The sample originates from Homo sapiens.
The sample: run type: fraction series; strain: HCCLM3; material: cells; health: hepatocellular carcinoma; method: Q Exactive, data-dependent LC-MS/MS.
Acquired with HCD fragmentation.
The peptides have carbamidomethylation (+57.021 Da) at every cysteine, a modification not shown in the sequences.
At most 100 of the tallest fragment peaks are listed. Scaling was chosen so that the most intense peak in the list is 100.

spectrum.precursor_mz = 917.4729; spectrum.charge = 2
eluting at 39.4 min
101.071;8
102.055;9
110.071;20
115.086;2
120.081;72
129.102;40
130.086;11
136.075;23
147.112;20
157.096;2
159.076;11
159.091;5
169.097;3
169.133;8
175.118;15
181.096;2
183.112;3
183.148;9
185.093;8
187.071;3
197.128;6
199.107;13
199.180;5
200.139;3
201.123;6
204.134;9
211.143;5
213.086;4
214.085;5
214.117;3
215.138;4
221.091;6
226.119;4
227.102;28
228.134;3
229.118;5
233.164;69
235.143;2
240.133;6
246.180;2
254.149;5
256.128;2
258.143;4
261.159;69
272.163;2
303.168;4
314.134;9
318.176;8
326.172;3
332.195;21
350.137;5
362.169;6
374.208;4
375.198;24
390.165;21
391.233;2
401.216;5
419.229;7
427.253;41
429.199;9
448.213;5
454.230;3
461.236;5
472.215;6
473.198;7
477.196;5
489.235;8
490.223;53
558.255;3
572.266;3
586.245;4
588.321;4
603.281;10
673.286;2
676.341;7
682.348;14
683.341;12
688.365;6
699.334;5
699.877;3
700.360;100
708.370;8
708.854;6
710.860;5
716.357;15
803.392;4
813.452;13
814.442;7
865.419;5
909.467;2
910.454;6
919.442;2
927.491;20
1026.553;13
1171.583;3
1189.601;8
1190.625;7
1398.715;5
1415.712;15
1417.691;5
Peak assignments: 147.112 y1 +K, 204.134 y2 +G, 318.176 y3 +N, 375.198 y4 +G, 490.223 y5 +N(deam), 700.360 y7 +PI, 927.491 y9 +NL, 1026.553 y10 +V, 1415.712 y13 +PEY, 261.159 b2 +FL, 332.195 b3 +A, 419.229 b4 +S, 129.102 y1-18, 130.086 y1-17, 473.198 y5-17, 910.454 y9-17, 401.216 b4-18, 233.164 a2, 391.233 a4, 157.096 int SP-28, 159.076 int AS, 183.148 int LP-28, 185.093 int SP, 199.107 int PE-28, 200.139 int NL-28, 201.123 int IN(deam)-28, 211.143 int LP, 214.117 int VN, 227.102 int PE, 228.134 int NL, 229.118 int IN(deam), 256.128 int ASP, 314.134 int SPE, 326.172 int PIN(deam), 390.165 int PEY, 477.196 int SPEY, 489.235 int PEYV, 716.357 int PEYVNL, 102.055 E immonium, 120.081 F immonium, 136.075 Y immonium
Shortlist: {"FLASPEYVNLPIN(deam)GNGK": 0.99}
Modified residues: deamidation on N13 | Precursor error: +0.2 ppm | Explained intensity: 68% | From protein: Glutathione S-transferase P (GSTP1, P09211) | Protein positions: 193-209 | Species: Homo sapiens | Residues whose order the peaks leave open: F1-L2, P5-Y7, N9-L10, P11-I12